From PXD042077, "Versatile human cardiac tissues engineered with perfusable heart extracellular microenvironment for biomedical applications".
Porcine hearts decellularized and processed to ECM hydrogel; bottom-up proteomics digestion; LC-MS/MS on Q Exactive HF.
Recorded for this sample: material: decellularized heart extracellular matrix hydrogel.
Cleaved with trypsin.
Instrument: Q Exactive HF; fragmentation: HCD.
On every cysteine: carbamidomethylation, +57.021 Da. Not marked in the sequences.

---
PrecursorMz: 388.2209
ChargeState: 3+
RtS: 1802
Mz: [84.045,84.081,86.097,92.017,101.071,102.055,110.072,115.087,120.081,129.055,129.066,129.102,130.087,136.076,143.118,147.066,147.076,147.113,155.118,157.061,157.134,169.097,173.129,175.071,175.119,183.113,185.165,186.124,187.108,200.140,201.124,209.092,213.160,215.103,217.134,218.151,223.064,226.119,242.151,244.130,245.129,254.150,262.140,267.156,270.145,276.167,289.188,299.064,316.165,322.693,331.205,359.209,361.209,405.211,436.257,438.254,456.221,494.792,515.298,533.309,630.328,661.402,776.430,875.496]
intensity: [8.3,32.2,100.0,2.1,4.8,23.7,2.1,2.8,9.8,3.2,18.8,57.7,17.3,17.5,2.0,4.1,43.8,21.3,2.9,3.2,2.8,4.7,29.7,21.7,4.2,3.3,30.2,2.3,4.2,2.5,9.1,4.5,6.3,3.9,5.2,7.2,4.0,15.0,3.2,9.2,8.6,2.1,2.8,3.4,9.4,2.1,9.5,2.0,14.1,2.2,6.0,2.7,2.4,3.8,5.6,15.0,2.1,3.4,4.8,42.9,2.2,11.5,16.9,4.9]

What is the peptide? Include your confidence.
SSLVDKPFAAK (near certain, 99%)

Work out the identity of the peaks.
84.081 -> imm. K-NH3; 86.097 -> imm. L/I; 120.081 -> imm. F; 129.102 -> y1-H2O; 130.087 -> y1-NH3; 147.076 -> a2; 147.113 -> y1; 157.061 -> b2-H2O; 175.071 -> b2; 185.165 -> LV-CO internal; 187.108 -> VD-CO internal; 200.140 -> y2-H2O; 201.124 -> y2-NH3; 213.160 -> LV internal; 215.103 -> VD internal; 217.134 -> PF-CO internal; 218.151 -> y2; 244.130 -> DK internal; 245.129 -> PF internal; 267.156 -> y5^2+; 270.145 -> b3-H2O; 289.188 -> y3; 316.165 -> PFA internal; 322.693 -> y6-NH3^2+; 331.205 -> y6^2+; 359.209 -> y10^3+; 436.257 -> y4; 438.254 -> y8^2+; 494.792 -> y9^2+; 533.309 -> y5; 661.402 -> y6; 776.430 -> y7; 875.496 -> y8